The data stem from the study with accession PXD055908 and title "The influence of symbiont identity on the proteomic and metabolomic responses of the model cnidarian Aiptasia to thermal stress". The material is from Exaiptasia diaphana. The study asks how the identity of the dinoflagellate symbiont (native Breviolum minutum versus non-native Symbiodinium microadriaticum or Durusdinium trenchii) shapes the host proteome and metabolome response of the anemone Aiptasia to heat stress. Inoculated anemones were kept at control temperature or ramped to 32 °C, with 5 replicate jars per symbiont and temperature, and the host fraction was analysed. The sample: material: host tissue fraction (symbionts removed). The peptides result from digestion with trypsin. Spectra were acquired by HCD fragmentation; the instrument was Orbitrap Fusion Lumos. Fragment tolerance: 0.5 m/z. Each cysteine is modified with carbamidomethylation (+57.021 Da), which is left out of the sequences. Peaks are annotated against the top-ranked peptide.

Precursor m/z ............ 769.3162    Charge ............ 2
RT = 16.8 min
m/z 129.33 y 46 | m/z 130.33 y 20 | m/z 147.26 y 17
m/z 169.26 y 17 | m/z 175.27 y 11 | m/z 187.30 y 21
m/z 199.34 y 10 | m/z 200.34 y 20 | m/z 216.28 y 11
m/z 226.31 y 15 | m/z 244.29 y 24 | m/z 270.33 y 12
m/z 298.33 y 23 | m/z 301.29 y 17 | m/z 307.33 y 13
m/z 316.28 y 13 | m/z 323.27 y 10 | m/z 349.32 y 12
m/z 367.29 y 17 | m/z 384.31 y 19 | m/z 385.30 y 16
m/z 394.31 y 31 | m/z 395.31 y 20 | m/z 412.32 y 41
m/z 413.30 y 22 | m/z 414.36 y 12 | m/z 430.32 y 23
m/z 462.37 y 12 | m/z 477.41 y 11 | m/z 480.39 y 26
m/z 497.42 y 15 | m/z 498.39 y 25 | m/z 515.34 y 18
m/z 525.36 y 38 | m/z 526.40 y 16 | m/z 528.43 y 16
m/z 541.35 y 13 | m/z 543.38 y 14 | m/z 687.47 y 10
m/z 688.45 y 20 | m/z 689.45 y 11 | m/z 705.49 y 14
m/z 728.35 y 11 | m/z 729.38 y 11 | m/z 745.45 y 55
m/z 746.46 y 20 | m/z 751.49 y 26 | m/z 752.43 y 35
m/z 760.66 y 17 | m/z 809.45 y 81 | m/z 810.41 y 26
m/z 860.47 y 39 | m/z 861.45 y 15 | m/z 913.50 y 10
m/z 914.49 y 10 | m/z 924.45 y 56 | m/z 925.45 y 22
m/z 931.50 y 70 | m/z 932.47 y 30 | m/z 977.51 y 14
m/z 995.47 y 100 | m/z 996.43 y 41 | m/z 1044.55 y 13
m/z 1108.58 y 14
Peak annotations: 147.26: y1 +K, 307.33: y2 +C, 394.31: y3 +S, 541.35: y4 +M[+15.9949], 752.43: y6 +PN, 809.45: y7 +G, 924.45: y8 +D, 995.47: y9 +A, 498.39: y9++, 1108.58: y10 +I, 187.30: b2 +EG, 316.28: b3 +E, 430.32: b4 +N, 543.38: b5 +I, 729.38: b7 +AD, 977.51: y9-H2O, 169.26: b2-H2O, 412.32: b4-H2O, 525.36: b5-H2O, 515.34: a5, 760.66: prec-H2O++, 810.41: y7 13C, 925.45: y8 13C, 996.43: y9 13C
Peptide candidates:
* EGENIADGPNM[+15.9949]SCK (firm)
Modified residues: oxidation on M11
Chemical formula: C59H96N18O26S2
Theoretical neutral mass: 1536.6185 Da
Bond coverage: 11 of 13
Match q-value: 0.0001
Organism: Exaiptasia diaphana
Stretches of unproven order: E1-G2, P9-N10